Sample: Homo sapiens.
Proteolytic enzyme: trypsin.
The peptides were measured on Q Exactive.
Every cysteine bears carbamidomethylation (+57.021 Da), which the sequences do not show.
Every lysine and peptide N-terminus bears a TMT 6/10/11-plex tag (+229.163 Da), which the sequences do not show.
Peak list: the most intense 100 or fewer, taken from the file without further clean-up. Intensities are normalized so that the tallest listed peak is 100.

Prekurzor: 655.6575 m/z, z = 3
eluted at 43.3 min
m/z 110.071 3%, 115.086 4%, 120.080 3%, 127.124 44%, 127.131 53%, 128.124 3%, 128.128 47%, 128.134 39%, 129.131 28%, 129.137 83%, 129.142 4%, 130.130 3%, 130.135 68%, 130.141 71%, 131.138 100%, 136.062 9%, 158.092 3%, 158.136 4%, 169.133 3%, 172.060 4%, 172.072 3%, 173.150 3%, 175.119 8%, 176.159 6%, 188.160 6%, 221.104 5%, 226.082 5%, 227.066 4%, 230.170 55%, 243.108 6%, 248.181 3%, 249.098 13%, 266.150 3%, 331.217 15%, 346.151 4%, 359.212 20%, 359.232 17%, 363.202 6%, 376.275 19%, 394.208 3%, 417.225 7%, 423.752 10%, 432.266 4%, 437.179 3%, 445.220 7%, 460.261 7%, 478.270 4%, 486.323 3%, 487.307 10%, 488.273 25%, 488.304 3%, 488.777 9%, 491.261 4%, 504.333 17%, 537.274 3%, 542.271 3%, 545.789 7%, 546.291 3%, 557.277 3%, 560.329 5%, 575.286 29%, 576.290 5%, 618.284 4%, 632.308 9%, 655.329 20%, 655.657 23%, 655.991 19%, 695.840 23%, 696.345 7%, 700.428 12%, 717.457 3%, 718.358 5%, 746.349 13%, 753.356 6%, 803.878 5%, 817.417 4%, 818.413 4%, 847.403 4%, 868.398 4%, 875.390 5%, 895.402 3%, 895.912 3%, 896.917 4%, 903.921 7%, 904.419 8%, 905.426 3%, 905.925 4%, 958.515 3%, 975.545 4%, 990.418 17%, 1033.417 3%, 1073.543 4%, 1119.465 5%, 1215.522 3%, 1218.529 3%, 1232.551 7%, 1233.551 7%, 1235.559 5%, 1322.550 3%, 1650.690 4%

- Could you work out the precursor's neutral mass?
  The expression (m/z − 1.00728) × 3 evaluates to 1963.951 Da.

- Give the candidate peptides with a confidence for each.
  ETN(+0.98)GNEDEEGRQK
How sure: 0.99
Close rivals: nothing close

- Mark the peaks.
  reporter (127.124); reporter (127.131); reporter (128.124); reporter (128.128); reporter (128.134); reporter (129.131); reporter (129.137); reporter (129.142); reporter (130.130); reporter (130.135); reporter (130.141); reporter (131.138); internal GN (172.072); tag ion (230.170); a1 (331.217); b1 (359.212); y4 2+ (359.232); y1 (376.275); y5 2+ (423.752); a2 (432.266); b2 (460.261); y2-H2O (486.323); y2-NH3 (487.307); y6 2+ (488.273); y6 2+ M+1 (488.777); y2 (504.333); y7-NH3 2+ (537.274); y7 2+ (545.789); y7 2+ M+1 (546.291); b3-H2O (557.277); b3 (575.286); b3 M+1 (576.290); b4 (632.308); precursor 3+ (655.657); precursor 3+ M+1 (655.991); y10 2+ (695.840); y10 2+ M+1 (696.345); y4-NH3 (700.428); y4 (717.457); a5 (718.358); b5 (746.349); y11 2+ (753.356); y12 2+ (803.878); a6 (847.403); b6 (875.390); y6-NH3 (958.515); y6 (975.545); b7 (990.418); y7-NH3 (1073.543); b8 (1119.465)

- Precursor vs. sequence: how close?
  The deviation from the calculated m/z of 655.6569 is +0.9 ppm.

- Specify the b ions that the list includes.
  b1, b2, b3, b4, b5, b6, b7 and b8.

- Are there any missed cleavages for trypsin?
  1, located after R11.

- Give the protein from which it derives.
  Probable ATP-dependent RNA helicase DDX23 (DDX23, Q9BUQ8), residues 224 to 236.